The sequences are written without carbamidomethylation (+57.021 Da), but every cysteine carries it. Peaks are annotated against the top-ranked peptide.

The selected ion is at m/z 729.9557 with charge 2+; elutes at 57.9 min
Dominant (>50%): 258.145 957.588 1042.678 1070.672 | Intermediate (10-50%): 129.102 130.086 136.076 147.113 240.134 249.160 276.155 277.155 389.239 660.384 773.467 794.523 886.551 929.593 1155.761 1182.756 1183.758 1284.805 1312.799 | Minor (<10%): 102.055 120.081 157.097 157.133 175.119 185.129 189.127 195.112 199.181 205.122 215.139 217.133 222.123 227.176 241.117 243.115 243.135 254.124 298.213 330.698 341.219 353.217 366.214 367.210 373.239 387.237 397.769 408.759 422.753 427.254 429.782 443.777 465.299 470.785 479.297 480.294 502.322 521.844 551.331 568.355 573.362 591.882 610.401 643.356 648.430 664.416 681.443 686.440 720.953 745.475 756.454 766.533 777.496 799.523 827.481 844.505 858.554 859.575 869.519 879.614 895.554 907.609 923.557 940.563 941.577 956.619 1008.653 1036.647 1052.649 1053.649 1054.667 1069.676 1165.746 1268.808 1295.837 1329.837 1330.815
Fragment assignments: 147.113 is y(1), 276.155 is y(2), 389.239 is y(3), 502.322 is y(4), 573.362 is y(5), 686.440 is y(6), 799.523 is y(7), 1069.676 is y(9), 1182.756 is y(10), 591.882 is y(10)²⁺, 1295.837 is y(11), 648.430 is y(11)²⁺, 277.155 is b(2), 660.384 is b(5), 773.467 is b(6), 387.237 is b(6)²⁺, 886.551 is b(7), 443.777 is b(7)²⁺, 957.588 is b(8), 479.297 is b(8)²⁺, 1070.672 is b(9), 1183.758 is b(10), 1312.799 is b(11), 129.102 is y(1)-H2O, 130.086 is y(1)-NH3, 258.145 is y(2)-H2O, 643.356 is b(5)-NH3, 869.519 is b(7)-NH3, 940.563 is b(8)-NH3, 470.785 is b(8)-NH3²⁺, 1053.649 is b(9)-NH3, 1165.746 is b(10)-H2O, 249.160 is a(2), 745.475 is a(6), 858.554 is a(7), 929.593 is a(8), 1042.678 is a(9), 1155.761 is a(10), 1284.805 is a(11), 720.953 is precursor-H2O²⁺, 157.133 is internal LA-CO, 185.129 is internal LA, 199.181 is internal LI-CO, 215.139 is internal IE-CO, 227.176 is internal LI, 243.135 is internal IE, 298.213 is internal LLA, 341.219 is internal LIN, 427.254 is internal ALIE, 102.055 is imm(E), 136.076 is imm(Y)
Best candidate: YLINRLLALIEK (confidence 99%)
Mods: none
Elemental formula: C69H119N17O17
Calculated mass: 1457.8970 Da
Mass error: -0.1 ppm
Explained intensity: 83%
Residues the ladder does not order: N4-R5

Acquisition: Recorded for this sample: run type: standard. How were the ions fragmented? By HCD. Material: synthetic peptides.